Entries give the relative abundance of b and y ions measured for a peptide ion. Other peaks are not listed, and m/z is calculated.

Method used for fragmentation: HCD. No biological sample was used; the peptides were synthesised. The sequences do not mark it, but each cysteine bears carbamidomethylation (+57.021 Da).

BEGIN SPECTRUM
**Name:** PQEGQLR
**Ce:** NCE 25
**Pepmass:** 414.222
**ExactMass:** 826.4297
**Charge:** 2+
Ion m/z	INTENSITY	ion
602.326	100	y5
730.384	57	y6
226.119	46	b2
175.119	37	y1
473.283	23	y4
355.161	9	b3
END SPECTRUM

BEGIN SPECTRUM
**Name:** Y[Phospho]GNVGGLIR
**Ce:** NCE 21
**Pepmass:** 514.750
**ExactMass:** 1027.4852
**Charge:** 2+
Ion m/z	INTENSITY	ion
515.330	100	y5
514.170	50	b4
614.398	20	y6
458.309	17	y4
288.203	15	y2
175.119	14	y1
415.101	13	b3
571.191	7	b5
301.058	6	b2
728.441	5	y7
854.381	5	b8
401.287	4	y3
741.297	4	b7
364.724	3	y7(2+)
785.463	3	y8
628.213	2	b6
END SPECTRUM

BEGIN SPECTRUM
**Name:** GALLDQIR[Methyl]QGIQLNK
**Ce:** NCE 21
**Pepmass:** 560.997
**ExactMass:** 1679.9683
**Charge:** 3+
Ion m/z	INTENSITY	ion
720.420	100	y12(2+)
663.878	95	y11(2+)
776.962	35	y13(2+)
242.150	29	b3
485.793	11	y8(2+)
606.365	11	y10(2+)
542.335	10	y9(2+)
355.234	9	b4
129.066	5	b2
441.264	4	b8(2+)
800.462	3	y7
502.298	2	y4
533.804	2	b10(2+)
590.346	2	b11(2+)
598.320	2	b6
711.404	2	b7
261.156	1	y2
505.293	1	b9(2+)
END SPECTRUM

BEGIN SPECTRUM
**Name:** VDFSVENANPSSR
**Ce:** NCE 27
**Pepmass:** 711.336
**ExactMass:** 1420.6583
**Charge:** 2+
Ion m/z	INTENSITY	ion
874.401	100	y8
446.236	60	y4
745.359	47	y7
973.470	33	y9
1060.502	33	y10
560.279	32	y5
631.316	24	y6
215.103	16	b2
449.203	16	b4
604.289	13	y11(2+)
362.171	12	b3
316.162	8	y6(2+)
1207.570	8	y11
548.271	7	b5
862.394	6	b8
487.239	5	y9(2+)
175.119	4	y1
262.151	4	y2
349.183	4	y3
677.314	4	b6
976.437	4	b9
1322.597	3	y12
530.755	2	y10(2+)
791.357	2	b7
END SPECTRUM

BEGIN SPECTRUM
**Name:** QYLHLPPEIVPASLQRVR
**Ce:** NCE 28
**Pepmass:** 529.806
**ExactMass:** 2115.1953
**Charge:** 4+
Ion m/z	INTENSITY	ion
463.780	100	y8(2+)
487.956	91	y13(3+)
682.904	45	y12(2+)
731.430	28	y13(2+)
569.856	22	y10(2+)
513.314	21	y9(2+)
634.378	14	y11(2+)
655.356	14	b5
455.605	13	y12(3+)
309.523	10	y8(3+)
542.272	8	b4
175.119	5	y1
489.756	4	b8(2+)
978.504	4	b8
1091.588	4	b9
376.708	3	b6(2+)
415.254	3	y7(2+)
546.298	3	b9(2+)
787.972	3	y14(2+)
292.129	2	b2
328.182	1	b5(2+)
END SPECTRUM

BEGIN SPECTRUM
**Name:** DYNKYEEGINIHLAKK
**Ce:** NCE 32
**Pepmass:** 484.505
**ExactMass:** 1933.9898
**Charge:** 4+
Ion m/z	INTENSITY	ion
147.113	100	y1
497.314	83	y9(2+)
561.835	67	y10(2+)
521.235	50	b4
412.261	48	y7(2+)
823.515	48	y7
596.388	47	y5
459.329	31	y4
346.245	29	y3
626.356	29	y11(2+)
709.472	26	y6
279.098	25	b2
684.299	21	b5
275.208	20	y2
707.888	20	y12(2+)
468.803	18	y8(2+)
261.121	13	b4(2+)
355.240	12	y6(2+)
END SPECTRUM

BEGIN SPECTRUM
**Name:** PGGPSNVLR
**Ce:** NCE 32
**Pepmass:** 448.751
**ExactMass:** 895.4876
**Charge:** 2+
Ion m/z	INTENSITY	ion
799.442	100	y8
742.421	38	y7
155.081	21	b2
685.399	19	y6
175.119	13	y1
212.103	13	b3
588.346	11	y5
343.203	9	y6(2+)
288.203	5	y2
501.314	4	y4
371.714	3	y7(2+)
387.271	3	y3
609.299	2	b7
510.231	1	b6
END SPECTRUM

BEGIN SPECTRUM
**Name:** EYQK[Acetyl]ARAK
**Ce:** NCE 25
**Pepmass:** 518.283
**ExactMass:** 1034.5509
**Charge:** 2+
Ion m/z	INTENSITY	ion
453.761	100	y7(2+)
615.394	90	y5
743.452	84	y6
445.288	73	y4
147.113	53	y1
372.230	43	y6(2+)
374.251	22	y3
889.453	20	b7
293.113	16	b2
421.172	14	b3
218.150	12	y2
END SPECTRUM